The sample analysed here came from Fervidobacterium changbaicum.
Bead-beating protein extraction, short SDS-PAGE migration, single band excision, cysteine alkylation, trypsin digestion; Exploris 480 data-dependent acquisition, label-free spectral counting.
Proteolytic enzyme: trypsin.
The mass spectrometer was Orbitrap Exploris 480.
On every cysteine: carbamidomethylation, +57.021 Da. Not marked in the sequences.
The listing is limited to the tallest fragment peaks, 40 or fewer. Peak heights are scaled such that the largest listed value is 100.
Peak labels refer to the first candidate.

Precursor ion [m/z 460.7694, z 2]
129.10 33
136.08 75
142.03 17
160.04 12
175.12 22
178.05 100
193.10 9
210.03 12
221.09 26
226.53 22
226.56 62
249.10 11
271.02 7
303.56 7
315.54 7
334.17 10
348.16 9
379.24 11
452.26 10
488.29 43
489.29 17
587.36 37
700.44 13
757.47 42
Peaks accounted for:
  175.12 y1 +R
  488.29 y4 +NAK
  587.36 y5 +V
  700.44 y6 +L
  757.47 y7 +G
  379.24 y7^2
  221.09 b2 +YG
  334.17 b3 +L
  193.10 a2
  452.26 precursor-NH3^2
  136.08 Y immonium
ID: YGLVNAKR (confidence 0.99)
Modifications: none; Elemental formula: C41H69N13O11; Calculated monoisotopic mass: 919.5240 Da; Precursor mass error: +0.3 ppm; Explained intensity: 48%; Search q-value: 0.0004; Protein: Peptidase S8 (CBS1_04240, A0ABX5QRB4); Location: 450-457; Specificity: one end was not made by the enzyme; Residues the ladder does not order: N5-K7